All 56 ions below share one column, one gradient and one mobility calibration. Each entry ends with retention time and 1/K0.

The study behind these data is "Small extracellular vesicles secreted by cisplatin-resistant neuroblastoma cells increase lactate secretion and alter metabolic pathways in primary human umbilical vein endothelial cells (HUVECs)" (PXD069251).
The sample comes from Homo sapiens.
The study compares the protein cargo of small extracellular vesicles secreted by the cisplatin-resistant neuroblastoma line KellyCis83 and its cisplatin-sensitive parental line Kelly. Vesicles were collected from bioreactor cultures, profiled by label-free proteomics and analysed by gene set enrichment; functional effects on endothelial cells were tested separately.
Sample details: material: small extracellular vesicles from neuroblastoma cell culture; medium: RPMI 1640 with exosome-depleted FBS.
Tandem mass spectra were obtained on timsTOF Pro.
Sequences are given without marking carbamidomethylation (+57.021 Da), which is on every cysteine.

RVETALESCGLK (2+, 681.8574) RT 16.9 min; 1/K0 = 0.966
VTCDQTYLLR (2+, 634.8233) RT 24.3 min; 1/K0 = 0.928
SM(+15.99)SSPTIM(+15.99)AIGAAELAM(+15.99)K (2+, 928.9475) RT 33.1 min; 1/K0 = 1.117
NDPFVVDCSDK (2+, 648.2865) RT 23.4 min; 1/K0 = 0.922
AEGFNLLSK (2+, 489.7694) RT 29.8 min; 1/K0 = 0.812
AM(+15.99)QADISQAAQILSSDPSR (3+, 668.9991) RT 34.6 min; 1/K0 = 0.941
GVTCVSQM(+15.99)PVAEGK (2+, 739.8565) RT 14.7 min; 1/K0 = 0.971
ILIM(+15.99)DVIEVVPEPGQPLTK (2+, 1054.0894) RT 50.6 min; 1/K0 = 1.221
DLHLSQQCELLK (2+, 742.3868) RT 28.1 min; 1/K0 = 1.003
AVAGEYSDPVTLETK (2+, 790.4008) RT 27.5 min; 1/K0 = 1.010
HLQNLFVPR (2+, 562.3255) RT 24.0 min; 1/K0 = 0.915
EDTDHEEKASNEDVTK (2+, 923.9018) RT 7.8 min; 1/K0 = 1.030
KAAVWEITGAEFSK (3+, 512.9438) RT 32.2 min; 1/K0 = 0.802
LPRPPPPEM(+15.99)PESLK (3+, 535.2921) RT 20.6 min; 1/K0 = 0.826
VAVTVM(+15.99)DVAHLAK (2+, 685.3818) RT 27.5 min; 1/K0 = 1.016
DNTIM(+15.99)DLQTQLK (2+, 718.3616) RT 32.4 min; 1/K0 = 0.983
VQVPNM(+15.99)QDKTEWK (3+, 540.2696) RT 16.4 min; 1/K0 = 0.793
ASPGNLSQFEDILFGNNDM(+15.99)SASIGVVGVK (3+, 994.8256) RT 56.0 min; 1/K0 = 1.029
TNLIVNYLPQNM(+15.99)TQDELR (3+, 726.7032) RT 39.9 min; 1/K0 = 0.884
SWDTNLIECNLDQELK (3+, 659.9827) RT 45.3 min; 1/K0 = 0.899
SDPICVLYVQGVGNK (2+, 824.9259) RT 37.9 min; 1/K0 = 1.040
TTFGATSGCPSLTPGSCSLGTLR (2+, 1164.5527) RT 35.7 min; 1/K0 = 1.224
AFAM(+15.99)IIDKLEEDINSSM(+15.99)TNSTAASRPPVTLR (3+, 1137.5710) RT 46.8 min; 1/K0 = 1.130
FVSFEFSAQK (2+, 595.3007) RT 33.5 min; 1/K0 = 0.883
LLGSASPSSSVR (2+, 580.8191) RT 16.7 min; 1/K0 = 0.885
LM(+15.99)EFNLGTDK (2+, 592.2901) RT 26.2 min; 1/K0 = 0.887
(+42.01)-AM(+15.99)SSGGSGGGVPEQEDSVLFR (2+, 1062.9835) RT 37.8 min; 1/K0 = 1.214
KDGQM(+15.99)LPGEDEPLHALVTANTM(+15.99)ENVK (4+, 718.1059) RT 31.3 min; 1/K0 = 0.932
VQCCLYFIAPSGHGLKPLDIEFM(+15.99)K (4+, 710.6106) RT 43.7 min; 1/K0 = 0.927
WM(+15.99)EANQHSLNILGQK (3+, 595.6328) RT 26.5 min; 1/K0 = 0.783
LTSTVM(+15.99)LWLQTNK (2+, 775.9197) RT 38.1 min; 1/K0 = 1.016
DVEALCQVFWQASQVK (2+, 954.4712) RT 51.2 min; 1/K0 = 1.167
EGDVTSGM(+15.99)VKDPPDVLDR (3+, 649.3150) RT 23.7 min; 1/K0 = 0.833
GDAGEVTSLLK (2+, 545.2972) RT 29.0 min; 1/K0 = 0.862
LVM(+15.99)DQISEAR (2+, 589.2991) RT 16.1 min; 1/K0 = 0.874
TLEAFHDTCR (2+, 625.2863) RT 14.3 min; 1/K0 = 0.926
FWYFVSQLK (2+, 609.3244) RT 45.2 min; 1/K0 = 0.921
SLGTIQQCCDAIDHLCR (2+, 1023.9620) RT 29.3 min; 1/K0 = 1.154
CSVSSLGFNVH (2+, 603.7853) RT 29.1 min; 1/K0 = 0.906
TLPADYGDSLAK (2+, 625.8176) RT 24.1 min; 1/K0 = 0.931
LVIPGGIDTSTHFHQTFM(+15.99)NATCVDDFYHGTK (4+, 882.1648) RT 37.9 min; 1/K0 = 1.048
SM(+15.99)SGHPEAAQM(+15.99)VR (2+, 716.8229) RT 7.7 min; 1/K0 = 0.952
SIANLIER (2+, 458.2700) RT 27.8 min; 1/K0 = 0.809
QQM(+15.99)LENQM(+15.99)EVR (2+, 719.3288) RT 11.4 min; 1/K0 = 0.962
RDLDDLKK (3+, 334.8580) RT 9.5 min; 1/K0 = 0.671
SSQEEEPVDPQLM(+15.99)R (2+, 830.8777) RT 19.7 min; 1/K0 = 1.016
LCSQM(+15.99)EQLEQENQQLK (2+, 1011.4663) RT 19.7 min; 1/K0 = 1.135
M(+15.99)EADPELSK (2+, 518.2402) RT 11.3 min; 1/K0 = 0.825
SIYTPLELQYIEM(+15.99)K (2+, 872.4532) RT 43.0 min; 1/K0 = 1.094
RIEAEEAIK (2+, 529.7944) RT 11.9 min; 1/K0 = 0.852
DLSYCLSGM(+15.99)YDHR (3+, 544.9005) RT 24.8 min; 1/K0 = 0.811
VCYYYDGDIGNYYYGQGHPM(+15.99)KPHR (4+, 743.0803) RT 25.6 min; 1/K0 = 0.917
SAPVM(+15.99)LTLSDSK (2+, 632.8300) RT 25.2 min; 1/K0 = 0.941
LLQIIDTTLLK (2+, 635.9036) RT 47.3 min; 1/K0 = 0.946
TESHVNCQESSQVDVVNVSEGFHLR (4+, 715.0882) RT 31.2 min; 1/K0 = 0.921
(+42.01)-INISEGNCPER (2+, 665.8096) RT 22.7 min; 1/K0 = 0.911